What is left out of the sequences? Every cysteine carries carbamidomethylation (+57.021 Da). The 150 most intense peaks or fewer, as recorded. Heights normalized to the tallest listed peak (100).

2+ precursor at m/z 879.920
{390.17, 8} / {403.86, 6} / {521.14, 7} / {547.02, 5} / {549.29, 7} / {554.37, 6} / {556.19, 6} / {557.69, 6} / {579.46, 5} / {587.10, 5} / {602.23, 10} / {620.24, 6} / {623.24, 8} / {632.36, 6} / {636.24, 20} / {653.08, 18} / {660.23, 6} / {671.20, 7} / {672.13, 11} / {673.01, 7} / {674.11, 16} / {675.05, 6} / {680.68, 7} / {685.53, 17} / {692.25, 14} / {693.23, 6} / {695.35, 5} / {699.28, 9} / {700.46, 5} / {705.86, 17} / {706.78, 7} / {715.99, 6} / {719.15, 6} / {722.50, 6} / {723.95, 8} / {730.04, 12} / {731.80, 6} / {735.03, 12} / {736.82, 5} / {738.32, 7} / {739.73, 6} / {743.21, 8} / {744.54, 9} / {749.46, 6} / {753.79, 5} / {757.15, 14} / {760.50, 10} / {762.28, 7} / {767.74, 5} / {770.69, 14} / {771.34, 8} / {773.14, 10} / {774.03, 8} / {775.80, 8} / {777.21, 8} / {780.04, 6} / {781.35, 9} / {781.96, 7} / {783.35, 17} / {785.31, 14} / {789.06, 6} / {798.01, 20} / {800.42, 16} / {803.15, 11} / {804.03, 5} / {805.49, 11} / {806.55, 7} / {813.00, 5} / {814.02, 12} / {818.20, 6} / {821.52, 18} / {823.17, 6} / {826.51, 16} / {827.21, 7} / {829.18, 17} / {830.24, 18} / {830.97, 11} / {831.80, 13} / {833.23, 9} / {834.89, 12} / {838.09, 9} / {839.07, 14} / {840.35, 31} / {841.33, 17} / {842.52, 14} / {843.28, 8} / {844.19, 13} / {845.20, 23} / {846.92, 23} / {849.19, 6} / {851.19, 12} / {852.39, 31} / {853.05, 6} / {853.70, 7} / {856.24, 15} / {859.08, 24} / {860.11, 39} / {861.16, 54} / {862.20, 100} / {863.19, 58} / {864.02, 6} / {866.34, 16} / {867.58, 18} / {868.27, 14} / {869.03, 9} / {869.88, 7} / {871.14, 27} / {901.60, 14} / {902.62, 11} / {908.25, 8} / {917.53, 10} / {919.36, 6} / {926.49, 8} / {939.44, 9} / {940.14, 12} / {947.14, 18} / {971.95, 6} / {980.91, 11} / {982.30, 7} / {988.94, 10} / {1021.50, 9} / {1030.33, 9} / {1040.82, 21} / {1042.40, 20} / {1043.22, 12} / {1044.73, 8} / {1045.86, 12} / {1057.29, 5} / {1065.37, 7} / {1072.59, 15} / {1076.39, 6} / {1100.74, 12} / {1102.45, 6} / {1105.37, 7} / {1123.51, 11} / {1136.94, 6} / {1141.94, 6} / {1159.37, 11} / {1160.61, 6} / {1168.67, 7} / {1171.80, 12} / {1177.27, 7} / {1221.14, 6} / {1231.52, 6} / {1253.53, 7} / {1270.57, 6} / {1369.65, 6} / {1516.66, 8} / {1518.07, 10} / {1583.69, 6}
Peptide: NQFVETTVGFDTICK
Conf.: highly likely
Modifications: only the fixed ones | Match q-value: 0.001
Fragment matches: 390.17 b3; 636.24 y5; 685.53 y12^2; 783.35 y6; 840.35 y7; 841.33 y7 M+1; 871.14 parent-H2O^2; 919.36 b8; 939.44 y8; 1123.51 b10; 1253.53 y11-NH3; 1270.57 y11; 1369.65 y12; 1516.66 y13

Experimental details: Digestion enzyme: trypsin. Peptides were fragmented with CID. MS2 resolution: low (0.5 m/z tolerance).